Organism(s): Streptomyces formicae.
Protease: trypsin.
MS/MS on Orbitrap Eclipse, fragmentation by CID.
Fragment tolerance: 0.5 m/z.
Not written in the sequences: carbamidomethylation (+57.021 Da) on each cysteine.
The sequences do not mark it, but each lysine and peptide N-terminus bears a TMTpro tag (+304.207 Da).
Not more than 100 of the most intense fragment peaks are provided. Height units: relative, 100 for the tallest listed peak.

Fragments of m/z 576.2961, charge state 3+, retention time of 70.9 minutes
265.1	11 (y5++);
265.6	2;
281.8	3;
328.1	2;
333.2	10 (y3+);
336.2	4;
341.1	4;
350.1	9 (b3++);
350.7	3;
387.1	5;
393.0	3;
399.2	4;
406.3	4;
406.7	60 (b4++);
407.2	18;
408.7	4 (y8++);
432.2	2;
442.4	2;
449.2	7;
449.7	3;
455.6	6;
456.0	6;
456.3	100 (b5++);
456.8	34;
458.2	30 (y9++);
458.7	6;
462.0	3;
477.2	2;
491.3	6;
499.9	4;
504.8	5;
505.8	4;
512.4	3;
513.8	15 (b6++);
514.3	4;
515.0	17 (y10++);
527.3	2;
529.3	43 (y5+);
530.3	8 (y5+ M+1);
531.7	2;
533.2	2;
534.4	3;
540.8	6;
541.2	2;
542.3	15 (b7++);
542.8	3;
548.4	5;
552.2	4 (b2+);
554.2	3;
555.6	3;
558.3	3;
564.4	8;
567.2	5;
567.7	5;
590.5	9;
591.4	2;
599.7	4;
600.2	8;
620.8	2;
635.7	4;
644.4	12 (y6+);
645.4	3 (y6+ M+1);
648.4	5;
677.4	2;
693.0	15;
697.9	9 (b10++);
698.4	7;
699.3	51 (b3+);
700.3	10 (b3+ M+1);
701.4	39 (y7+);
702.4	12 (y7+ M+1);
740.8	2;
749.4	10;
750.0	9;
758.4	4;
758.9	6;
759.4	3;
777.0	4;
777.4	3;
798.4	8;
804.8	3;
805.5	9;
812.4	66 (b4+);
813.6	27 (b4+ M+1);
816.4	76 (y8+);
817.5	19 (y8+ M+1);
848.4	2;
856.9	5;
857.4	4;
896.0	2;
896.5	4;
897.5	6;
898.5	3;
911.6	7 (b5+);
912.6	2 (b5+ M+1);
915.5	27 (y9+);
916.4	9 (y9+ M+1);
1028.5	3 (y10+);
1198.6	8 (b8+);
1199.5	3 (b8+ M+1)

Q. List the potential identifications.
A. CSFLVDGDPVGTR [0.99]

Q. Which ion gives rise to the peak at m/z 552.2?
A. Ion: b2+. m/z: 552.2. Corresponds to the first 2 residues (CS), charge 1+.

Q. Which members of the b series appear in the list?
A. b2, b3, b4, b5, b6, b7, b8 and b10.

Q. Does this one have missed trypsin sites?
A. Zero.